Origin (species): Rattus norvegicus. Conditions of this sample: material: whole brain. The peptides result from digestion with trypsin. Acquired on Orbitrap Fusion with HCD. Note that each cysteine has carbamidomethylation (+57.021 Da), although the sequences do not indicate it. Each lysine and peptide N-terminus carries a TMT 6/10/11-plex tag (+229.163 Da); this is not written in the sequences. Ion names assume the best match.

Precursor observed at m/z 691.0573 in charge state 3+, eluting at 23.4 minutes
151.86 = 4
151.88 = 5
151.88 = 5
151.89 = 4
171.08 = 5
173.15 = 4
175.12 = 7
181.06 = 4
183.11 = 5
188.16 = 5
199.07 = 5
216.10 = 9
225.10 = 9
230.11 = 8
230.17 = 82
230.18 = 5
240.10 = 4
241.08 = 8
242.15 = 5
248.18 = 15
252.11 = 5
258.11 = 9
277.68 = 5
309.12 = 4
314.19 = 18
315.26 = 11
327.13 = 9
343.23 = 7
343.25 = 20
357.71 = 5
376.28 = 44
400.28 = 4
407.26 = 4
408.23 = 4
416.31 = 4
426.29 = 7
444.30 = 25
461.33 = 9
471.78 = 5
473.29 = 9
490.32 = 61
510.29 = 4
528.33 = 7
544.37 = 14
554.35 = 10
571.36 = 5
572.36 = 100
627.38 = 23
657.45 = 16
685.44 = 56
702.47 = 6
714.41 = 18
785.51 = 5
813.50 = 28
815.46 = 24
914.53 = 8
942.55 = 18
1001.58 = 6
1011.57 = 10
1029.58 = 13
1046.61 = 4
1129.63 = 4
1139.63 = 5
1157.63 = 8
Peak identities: 376.28 [y1]; 490.32 [y2]; 627.38 [y3]; 314.19 [y3(2+)]; 714.41 [y4]; 357.71 [y4(2+)]; 815.46 [y5]; 408.23 [y5(2+)]; 914.53 [y6]; 343.25 [b1]; 444.30 [b2]; 572.36 [b3]; 685.44 [b4]; 813.50 [b5]; 942.55 [b6]; 1029.58 [b7]; 1157.63 [b8]; 473.29 [y2-17]; 426.29 [b2-18]; 554.35 [b3-18]; 1011.57 [b7-18]; 1139.63 [b8-18]; 315.26 [a1]; 416.31 [a2]; 544.37 [a3]; 657.45 [a4]; 785.51 [a5]; 1001.58 [a7]; 216.10 [internal-SQ]; 225.10 [internal-SH]; 230.11 [internal-TQ]; 240.10 [internal-QE-18]; 242.15 [internal-QI]; 252.11 [internal-HN]; 258.11 [internal-QE]; 230.17 [intact tag]
Best match: LTQIQESQVTSHNK
Conf.: 0.99
Mods: only the fixed ones; Elemental formula: C83[13C]8H153N23[15N]2O29; Theoretical neutral mass: 2070.1475 Da; Precursor mass error: +1.2 ppm; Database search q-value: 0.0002; Source protein: RNA polymerase-associated protein RTF1 homolog (Rtf1, A0A8I6AGX2); Residues: 257-270; Measured neutral mass: 2070.150 Da; Order taken from the database: none